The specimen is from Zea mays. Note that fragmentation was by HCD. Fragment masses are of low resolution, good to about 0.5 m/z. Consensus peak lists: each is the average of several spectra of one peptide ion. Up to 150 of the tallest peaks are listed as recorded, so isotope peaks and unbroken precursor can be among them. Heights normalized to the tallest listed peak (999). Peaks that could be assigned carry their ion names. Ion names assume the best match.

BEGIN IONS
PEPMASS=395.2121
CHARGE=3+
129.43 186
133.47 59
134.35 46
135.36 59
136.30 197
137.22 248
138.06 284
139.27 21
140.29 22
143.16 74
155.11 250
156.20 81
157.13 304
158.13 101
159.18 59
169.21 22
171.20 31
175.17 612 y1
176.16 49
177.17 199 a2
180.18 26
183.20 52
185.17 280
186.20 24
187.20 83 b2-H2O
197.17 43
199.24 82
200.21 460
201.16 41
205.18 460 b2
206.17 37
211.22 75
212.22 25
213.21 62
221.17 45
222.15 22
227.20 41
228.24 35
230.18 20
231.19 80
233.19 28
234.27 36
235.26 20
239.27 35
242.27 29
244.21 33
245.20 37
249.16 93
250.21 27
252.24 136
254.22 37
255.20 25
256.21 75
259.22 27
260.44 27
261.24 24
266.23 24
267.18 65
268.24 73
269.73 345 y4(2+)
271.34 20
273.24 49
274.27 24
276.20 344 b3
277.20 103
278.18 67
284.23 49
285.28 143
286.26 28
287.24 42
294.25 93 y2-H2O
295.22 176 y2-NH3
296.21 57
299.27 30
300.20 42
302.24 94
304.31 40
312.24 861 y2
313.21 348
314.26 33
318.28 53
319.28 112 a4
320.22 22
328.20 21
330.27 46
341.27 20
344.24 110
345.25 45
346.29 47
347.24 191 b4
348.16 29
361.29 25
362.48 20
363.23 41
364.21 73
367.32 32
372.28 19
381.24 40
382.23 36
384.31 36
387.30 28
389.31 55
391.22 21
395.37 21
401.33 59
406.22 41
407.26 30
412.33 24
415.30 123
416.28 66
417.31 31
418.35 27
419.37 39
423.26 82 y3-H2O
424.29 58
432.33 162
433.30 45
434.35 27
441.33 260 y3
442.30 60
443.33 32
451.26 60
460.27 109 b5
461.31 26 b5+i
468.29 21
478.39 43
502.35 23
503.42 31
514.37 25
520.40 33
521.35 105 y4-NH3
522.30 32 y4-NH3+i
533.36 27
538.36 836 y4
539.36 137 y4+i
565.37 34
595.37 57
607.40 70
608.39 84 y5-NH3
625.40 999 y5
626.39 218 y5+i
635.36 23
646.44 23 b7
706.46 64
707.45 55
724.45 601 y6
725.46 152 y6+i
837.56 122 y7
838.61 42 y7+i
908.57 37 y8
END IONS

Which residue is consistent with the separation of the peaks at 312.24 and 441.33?
A residue mass of 129.04, that of glutamate (E), matches the observed gap of 129.09.

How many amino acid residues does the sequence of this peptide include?
Residue count: 11.

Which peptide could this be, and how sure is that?
FGAALVSPEHR
Confidence: secure

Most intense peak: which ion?
The m/z 625.40 peak is y5, meaning the last 5 residues (SPEHR), charge 1+.

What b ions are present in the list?
b2, b3, b4, b5 and b7.

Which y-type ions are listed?
y1, y2, y3, y4, y5, y6, y7 and y8.